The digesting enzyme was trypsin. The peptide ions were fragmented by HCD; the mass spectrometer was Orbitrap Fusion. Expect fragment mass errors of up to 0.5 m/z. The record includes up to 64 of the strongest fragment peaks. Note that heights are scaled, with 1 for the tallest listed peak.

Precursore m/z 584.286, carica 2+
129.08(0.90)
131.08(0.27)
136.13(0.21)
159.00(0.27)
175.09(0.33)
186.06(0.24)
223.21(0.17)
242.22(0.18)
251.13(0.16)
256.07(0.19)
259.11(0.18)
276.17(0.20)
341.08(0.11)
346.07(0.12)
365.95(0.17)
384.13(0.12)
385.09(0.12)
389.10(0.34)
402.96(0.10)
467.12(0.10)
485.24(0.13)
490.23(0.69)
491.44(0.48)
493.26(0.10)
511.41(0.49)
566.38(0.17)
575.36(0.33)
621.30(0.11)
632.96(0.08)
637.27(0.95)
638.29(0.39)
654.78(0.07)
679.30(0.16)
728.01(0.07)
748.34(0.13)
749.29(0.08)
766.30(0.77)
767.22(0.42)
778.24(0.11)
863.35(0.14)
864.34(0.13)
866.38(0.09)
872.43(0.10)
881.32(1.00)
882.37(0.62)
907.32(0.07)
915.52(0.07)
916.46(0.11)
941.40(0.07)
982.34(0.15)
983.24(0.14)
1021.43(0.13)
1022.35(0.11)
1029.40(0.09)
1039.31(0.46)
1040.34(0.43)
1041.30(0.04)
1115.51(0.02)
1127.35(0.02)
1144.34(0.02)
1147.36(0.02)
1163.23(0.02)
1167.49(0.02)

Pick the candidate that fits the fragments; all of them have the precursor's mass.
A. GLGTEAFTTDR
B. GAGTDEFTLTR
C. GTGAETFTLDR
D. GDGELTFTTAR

B, peptide GAGTDEFTLTR.

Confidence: 0.99
Ions assigned: y7 = 881.32 | y5 = 637.27 | b2 = 129.08 | y6 = 766.30 | y4 = 490.23 | y7 13C = 882.37 | y9 = 1039.31 | y6 13C = 767.22 | y5 13C = 638.29 | y3 = 389.10 | p-H2O++ = 575.36 | y1 = 175.09 | b3 = 186.06 | y2 = 276.17 | a4 or y2-NH3 = 259.11 | y8 = 982.34 | y7-H2O = 863.35 | y9-H2O = 1021.43 | y6-H2O = 748.34 | b5-H2O or y6++ = 384.13